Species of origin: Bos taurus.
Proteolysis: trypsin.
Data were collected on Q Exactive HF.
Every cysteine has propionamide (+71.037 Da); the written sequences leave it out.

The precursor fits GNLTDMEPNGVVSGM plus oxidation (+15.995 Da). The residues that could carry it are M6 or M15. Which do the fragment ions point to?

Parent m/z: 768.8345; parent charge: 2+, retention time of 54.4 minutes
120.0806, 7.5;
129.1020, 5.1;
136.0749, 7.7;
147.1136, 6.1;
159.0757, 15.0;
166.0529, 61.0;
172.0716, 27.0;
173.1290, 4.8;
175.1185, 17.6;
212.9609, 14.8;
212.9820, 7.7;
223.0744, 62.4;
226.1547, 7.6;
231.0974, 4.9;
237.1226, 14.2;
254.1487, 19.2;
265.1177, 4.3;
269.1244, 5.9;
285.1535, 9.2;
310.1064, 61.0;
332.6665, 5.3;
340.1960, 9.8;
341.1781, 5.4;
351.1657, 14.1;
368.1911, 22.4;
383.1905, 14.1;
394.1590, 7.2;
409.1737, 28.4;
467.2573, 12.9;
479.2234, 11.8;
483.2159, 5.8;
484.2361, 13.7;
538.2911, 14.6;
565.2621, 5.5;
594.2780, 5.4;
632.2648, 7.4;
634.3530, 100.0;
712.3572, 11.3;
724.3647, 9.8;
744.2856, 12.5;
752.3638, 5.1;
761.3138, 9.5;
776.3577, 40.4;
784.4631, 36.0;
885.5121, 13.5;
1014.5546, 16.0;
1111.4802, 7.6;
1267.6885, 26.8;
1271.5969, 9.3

The position is M15, as in GNLTDMEPNGVVSGM(ox). Localization to M15 is in line with y1 at 166.0529, y2 at 223.0744 and y3 at 310.1064; localization to M6 is not.

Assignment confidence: confident, 99%
Fragment matches:
mz,ion
166.05,y1
223.07,y2
310.11,y3
409.17,y4
565.26,y6
776.36,y8
172.07,b2
285.15,b3
632.26,b6
761.31,b7
159.08,y2-CH4SO
712.36,y8-CH4SO
368.19,b4-H2O
483.22,b5-H2O
744.29,b7-NH3
1111.48,b11-NH3
269.12,PNG internal
467.26,PNGVV internal